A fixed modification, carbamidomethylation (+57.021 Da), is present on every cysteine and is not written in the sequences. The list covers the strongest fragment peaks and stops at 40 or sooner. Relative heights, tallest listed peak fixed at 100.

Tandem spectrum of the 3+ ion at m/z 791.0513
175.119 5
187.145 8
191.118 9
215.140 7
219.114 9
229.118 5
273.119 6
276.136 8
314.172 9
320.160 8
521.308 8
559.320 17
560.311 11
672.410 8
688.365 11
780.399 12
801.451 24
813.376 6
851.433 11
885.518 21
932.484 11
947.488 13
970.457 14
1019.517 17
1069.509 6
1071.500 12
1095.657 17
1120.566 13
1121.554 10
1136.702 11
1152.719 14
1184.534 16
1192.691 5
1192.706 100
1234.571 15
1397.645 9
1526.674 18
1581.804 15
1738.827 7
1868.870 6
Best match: FATLAELVEYYTGDHGTLQDK, probability 99%
Modified residues: none; Calculated monoisotopic mass: 2370.1380 Da; Precursor mass error: -2.5 ppm; Backbone bonds with an ion: 10 of 20; Source protein: Tyrosine-protein phosphatase non-receptor type (ptpn6, A0A2R8Q2T0); Order not fixed by the main ion series: F1-A2, L4-E6, G13-T17, L18-K21
Annotation: 970.457 y9, 1071.500 y10, 1234.571 y11, 1397.645 y12, 1526.674 y13, 813.376 y14^2, 1738.827 y15, 219.114 b2, 320.160 b3, 1868.870 b17, 780.399 y7-H2O, 191.118 a2, 314.172 internal LAE

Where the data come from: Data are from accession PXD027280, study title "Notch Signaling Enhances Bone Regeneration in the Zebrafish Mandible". Organism of origin: Danio rerio. Sample details: material: regenerating mandible tissue. Proteolysis was carried out with trypsin. Analysis was carried out on Q Exactive HF. Note that fragments of known charge are reported as if singly charged.